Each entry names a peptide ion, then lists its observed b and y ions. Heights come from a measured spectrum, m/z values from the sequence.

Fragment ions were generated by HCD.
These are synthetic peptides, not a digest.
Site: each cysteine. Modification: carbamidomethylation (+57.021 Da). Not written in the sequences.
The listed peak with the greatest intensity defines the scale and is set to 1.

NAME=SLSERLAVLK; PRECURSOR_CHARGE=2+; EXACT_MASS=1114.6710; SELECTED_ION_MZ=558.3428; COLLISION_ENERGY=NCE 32
147.113[0.87] y1
201.123[0.18] b2
260.197[0.58] y2
288.155[0.03] b3
343.695[0.02] b6++
350.247[0.02] y6++
359.265[0.09] y3
379.214[0.10] b7++
428.748[0.04] b8++
430.302[0.03] y4
458.285[0.11] y8++
514.827[0.07] y9++
543.386[0.02] y5
573.299[0.06] b5
686.383[0.05] b6
699.488[0.04] y6
757.420[0.36] b7
856.489[1.00] b8
915.562[0.31] y8
969.573[0.55] b9

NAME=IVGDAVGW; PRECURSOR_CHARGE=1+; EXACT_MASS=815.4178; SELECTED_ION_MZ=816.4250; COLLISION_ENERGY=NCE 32
205.097[0.22] y1
213.160[0.43] b2
262.119[0.45] y2
270.181[0.18] b3
361.187[0.15] y3
385.208[0.45] b4
456.245[1.00] b5
555.314[0.18] b6
612.335[0.12] b7

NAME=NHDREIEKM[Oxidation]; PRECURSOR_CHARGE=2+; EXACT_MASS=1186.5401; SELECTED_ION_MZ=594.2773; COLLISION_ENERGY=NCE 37
166.053[1.00] y1
252.109[0.27] b2
294.148[0.20] y2
326.644[0.07] b5++
367.136[0.06] b3
383.186[0.07] b6++
423.191[0.04] y3
447.707[0.12] b7++
511.754[0.14] b8++
523.237[0.07] b4
537.256[0.07] y8++
652.280[0.21] b5
765.364[0.20] b6
821.419[0.03] y6
894.406[0.56] b7
936.445[0.11] y7
1022.501[0.24] b8

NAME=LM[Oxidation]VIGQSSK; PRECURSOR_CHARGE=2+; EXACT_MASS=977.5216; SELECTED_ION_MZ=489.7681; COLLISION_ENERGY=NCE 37
147.113[0.18] y1
234.145[0.22] y2
261.127[0.84] b2
321.177[0.54] y3
360.195[0.29] b3
433.226[0.01] y8++
449.235[0.09] y4
506.257[1.00] y5
619.341[0.82] y6
718.409[0.94] y7
865.445[0.13] y8

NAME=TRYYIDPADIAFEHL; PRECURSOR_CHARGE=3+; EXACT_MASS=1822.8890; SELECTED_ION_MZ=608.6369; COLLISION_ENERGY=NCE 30
132.102[0.03] y1
258.156[0.05] b2
269.161[0.45] y2
349.187[0.01] b5++
365.200[0.01] y6++
398.203[0.13] y3
406.701[0.10] b6++
421.219[0.04] b3
455.227[0.11] b7++
490.745[0.03] b8++
506.759[0.19] y9++
545.272[0.26] y4
548.259[0.05] b9++
584.283[0.25] b4
604.801[0.01] b10++
616.309[0.52] y5
697.367[0.23] b5
729.393[0.14] y6
812.394[1.00] b6
844.420[0.31] y7
909.446[0.01] b7
915.457[0.09] y8
980.484[0.04] b8
1012.510[0.07] y9
1095.510[0.30] b9
1127.537[0.01] y10

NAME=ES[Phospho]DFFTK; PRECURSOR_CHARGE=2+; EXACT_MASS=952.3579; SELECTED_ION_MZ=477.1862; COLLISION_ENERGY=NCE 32
147.113[0.61] y1
248.160[1.00] y2
271.652[0.02] y4++
395.229[0.76] y3
542.297[0.30] y4
657.324[0.08] y5
824.323[0.02] y6

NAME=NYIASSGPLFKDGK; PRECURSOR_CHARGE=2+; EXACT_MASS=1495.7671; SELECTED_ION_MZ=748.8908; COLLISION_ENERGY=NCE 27
147.113[0.11] y1
204.134[0.20] y2
278.114[0.93] b2
319.161[0.18] y3
391.198[0.65] b3
447.256[0.12] y4
462.235[0.13] b4
518.277[0.05] y10++
549.267[0.06] b5
553.796[0.07] y11++
594.325[0.15] y5
610.338[0.28] y12++
691.869[0.07] y13++
693.320[0.04] b7
804.461[0.12] y7
861.483[0.27] y8
903.457[0.05] b9
948.515[0.22] y9
1035.547[0.59] y10
1050.526[0.04] b10
1106.584[1.00] y11
1219.668[0.33] y12
1293.647[0.09] b12

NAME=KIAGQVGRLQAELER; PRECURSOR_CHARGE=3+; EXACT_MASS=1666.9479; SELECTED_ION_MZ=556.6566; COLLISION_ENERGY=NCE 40
175.119[0.35] y1
242.186[0.04] b2
304.162[0.02] y2
313.223[0.01] b3
417.246[0.10] y3
536.299[0.05] y9++
546.288[0.03] y4
585.833[0.05] y10++
617.325[0.07] y5
649.862[0.03] y11++
678.373[0.26] y12++
713.892[1.00] y13++
745.384[0.07] y6
770.434[0.40] y14++
858.468[0.08] y7